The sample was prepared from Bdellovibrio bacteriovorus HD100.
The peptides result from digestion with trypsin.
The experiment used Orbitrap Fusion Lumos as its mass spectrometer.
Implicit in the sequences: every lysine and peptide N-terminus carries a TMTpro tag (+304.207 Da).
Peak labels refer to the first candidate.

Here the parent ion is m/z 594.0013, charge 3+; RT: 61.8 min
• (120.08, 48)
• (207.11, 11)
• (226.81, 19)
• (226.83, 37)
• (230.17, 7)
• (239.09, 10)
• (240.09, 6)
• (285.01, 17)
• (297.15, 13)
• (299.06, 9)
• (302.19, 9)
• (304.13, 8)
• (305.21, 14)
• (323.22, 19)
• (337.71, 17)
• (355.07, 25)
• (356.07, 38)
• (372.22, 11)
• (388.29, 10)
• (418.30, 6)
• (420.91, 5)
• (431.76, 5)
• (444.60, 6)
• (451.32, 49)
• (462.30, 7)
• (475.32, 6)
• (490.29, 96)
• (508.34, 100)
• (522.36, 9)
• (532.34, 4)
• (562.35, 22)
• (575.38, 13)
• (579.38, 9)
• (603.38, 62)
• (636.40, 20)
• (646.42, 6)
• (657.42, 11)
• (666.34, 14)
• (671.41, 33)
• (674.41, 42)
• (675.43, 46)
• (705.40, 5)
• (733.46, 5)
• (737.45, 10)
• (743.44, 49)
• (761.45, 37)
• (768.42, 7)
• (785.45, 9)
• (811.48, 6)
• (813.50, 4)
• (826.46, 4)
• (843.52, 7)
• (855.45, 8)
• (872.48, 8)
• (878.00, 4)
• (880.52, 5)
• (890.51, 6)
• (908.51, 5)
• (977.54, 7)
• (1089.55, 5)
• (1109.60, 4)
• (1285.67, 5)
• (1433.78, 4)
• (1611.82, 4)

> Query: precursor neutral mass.
The m/z less the proton mass (1.00728), all multiplied by 3, is 1778.982 Da.

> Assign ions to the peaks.
451.32 y1 +K | 508.34 y2 +G | 671.41 y3 +Y | 785.45 y4 +N | 872.48 y5 +S | 490.29 b2 +GQ | 603.38 b3 +I | 674.41 b4 +A | 761.45 b5 +S | 908.51 b6 +F | 768.42 y4-17 | 855.45 y5-17 | 1089.55 y7-17 | 743.44 b5-18 | 890.51 b6-18 | 977.54 b7-18 | 462.30 a2 | 575.38 a3 | 646.42 a4 | 733.46 a5 | 880.52 a6 | 120.08 immonium F | 305.21 whole tag

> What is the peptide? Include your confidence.
GQIASFSNYGK
Match probability: 99%
Probable second peptide in the scan: GISLPAQATGGAK [z=3] - 475.32 b2 | 522.36 y2 | 562.35 b3 | 579.38 y3 | 636.40 y4 | 675.43 b4 | 737.45 y5 | 843.52 b6